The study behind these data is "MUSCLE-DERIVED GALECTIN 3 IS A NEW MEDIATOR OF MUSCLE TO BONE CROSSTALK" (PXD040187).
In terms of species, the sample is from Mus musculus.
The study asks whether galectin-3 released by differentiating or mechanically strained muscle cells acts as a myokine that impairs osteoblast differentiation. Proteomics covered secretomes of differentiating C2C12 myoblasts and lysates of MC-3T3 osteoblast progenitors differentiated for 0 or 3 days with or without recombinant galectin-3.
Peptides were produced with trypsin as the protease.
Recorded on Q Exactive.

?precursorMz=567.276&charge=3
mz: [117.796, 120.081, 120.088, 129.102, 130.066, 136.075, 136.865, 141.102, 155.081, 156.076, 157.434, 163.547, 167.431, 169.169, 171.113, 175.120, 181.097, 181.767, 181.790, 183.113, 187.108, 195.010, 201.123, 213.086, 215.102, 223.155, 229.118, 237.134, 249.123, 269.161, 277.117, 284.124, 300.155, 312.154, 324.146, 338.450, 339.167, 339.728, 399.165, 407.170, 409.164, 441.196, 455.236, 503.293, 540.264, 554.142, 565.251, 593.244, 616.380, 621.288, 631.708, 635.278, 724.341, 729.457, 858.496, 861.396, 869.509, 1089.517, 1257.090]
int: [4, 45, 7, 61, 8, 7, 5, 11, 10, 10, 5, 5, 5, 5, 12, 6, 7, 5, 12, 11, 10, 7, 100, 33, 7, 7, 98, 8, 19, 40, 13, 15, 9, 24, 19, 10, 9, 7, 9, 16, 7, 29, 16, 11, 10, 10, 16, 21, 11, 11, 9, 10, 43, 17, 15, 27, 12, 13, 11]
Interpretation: VEAPDVEVHGPDWHL
Probability correct: 99%
PTMs: none; Chemical formula: C77H110N20O24; Bonds covered: 7 of 14; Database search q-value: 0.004; Protein: AHNAK nucleoprotein (Ahnak, E9Q616); Position in protein: 1613-1627; Taxon: Mus musculus; Cleavage: one end was not made by the enzyme; Residues whose order the peaks leave open: V1-E2, P4-V6, E7-V8, G10-D12, H14-L15
Assignments:
ion	m/z
a2	201.123
b2	229.118
y2	269.161
internal APD	284.124
b3	300.155
internal PDV	312.154
internal PDW	399.165
internal HGPD	407.170
internal PDVE	441.196
y3	455.236
internal PDVEV	540.264
y6	724.341
y7	861.396
y9	1089.517